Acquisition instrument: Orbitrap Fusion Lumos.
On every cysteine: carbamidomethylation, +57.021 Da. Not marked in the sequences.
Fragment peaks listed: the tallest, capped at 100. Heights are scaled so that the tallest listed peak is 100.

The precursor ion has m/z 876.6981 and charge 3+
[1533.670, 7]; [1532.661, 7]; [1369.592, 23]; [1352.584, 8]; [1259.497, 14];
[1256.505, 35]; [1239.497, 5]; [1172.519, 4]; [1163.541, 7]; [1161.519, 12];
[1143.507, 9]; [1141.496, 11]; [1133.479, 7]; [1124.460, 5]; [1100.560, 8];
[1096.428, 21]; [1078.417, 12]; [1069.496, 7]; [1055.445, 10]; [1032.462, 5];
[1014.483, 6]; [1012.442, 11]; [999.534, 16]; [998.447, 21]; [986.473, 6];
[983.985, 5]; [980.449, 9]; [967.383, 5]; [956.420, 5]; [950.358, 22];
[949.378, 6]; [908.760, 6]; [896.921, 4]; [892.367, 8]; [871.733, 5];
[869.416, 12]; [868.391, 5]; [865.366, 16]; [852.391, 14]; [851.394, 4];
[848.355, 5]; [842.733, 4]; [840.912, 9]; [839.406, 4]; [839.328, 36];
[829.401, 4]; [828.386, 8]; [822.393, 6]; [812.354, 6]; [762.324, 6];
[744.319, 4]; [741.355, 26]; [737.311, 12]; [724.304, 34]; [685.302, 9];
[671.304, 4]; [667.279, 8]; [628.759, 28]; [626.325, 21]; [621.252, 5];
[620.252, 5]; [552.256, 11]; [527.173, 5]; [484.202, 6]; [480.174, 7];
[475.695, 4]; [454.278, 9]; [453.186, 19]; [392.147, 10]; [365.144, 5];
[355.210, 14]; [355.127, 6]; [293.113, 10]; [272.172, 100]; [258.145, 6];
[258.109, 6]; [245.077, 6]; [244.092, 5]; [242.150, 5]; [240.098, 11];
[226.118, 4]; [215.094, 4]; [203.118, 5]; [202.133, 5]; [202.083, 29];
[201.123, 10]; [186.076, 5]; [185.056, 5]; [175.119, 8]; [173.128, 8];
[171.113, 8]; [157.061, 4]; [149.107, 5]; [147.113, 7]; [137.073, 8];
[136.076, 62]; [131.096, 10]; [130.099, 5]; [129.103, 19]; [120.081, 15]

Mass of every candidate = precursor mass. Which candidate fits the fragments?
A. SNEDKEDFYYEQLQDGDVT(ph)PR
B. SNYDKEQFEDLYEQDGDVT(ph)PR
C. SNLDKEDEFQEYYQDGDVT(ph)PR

B = SNYDKEQFEDLYEQDGDVT(ph)PR.

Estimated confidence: 99%
Peak labels: 120.08 -> immonium F | 136.08 -> immonium Y | 175.12 -> y1 | 185.06 -> b2-NH3 | 202.08 -> b2 | 240.10 -> internal EQ-H2O | 244.09 -> internal QD | 245.08 -> internal ED | 258.11 -> internal EQ | 258.15 -> internal KE | 272.17 -> y2 | 293.11 -> internal YE | 355.21 -> y3-H3PO4 | 365.14 -> b3 | 392.15 -> internal FED | 453.19 -> y3 | 454.28 -> y4-H3PO4 | 475.70 -> y8-NH3++ | 480.17 -> b4 | 484.20 -> y8++ | 552.26 -> y4 | 620.25 -> b10-NH3++ | 621.25 -> y10-H2O++ | 626.33 -> y6-H3PO4 | 628.76 -> b10++ | 667.28 -> y5 | 685.30 -> b11++ | 724.30 -> y6 | 737.31 -> b6 | 741.36 -> y7-H3PO4 | 744.32 -> y12++ | 839.33 -> y7 | 848.36 -> b7-NH3 | 865.37 -> b7 | 869.42 -> y8-H3PO4 | 949.38 -> y8-H2O | 950.36 -> y8-NH3 | 967.38 -> y8 | 998.45 -> y9-H3PO4 | 1012.44 -> b8 | 1078.42 -> y9-H2O | 1096.43 -> y9 | 1124.46 -> b9-NH3 | 1141.50 -> b9 | 1161.52 -> y10-H3PO4 | 1239.50 -> b10-NH3 | 1256.51 -> b10 | 1259.50 -> y10 | 1352.58 -> b11-NH3 | 1369.59 -> b11 | 1532.66 -> b12 | 1533.67 -> b12 iso1